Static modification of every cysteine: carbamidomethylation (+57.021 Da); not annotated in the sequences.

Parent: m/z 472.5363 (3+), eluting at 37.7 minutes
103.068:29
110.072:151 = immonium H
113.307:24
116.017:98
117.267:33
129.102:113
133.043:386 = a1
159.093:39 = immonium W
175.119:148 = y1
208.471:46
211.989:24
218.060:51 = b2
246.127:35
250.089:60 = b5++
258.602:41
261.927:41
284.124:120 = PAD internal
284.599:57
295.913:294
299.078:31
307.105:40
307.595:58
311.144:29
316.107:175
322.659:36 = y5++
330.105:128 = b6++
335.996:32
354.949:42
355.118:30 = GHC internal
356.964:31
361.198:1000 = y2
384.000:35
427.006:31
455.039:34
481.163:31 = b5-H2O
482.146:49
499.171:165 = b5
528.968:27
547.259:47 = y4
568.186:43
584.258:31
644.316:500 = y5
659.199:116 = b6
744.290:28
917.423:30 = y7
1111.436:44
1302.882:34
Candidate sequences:
1. CGSGHCIPADWR - 99%
Theoretical neutral mass: 1414.5870 Da; Explained intensity: 65%; Bonds covered: 7 of 11; Precursor neutral mass: 1414.587 Da

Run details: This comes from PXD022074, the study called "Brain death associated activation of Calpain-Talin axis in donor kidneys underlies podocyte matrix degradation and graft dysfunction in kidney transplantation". The sample comes from Homo sapiens. Experimental condition: run type: fraction series; material: kidney cortex biopsy, pooled; fraction: gel slice 01. The proteins had been digested by trypsin. MS instrument: Q Exactive HF.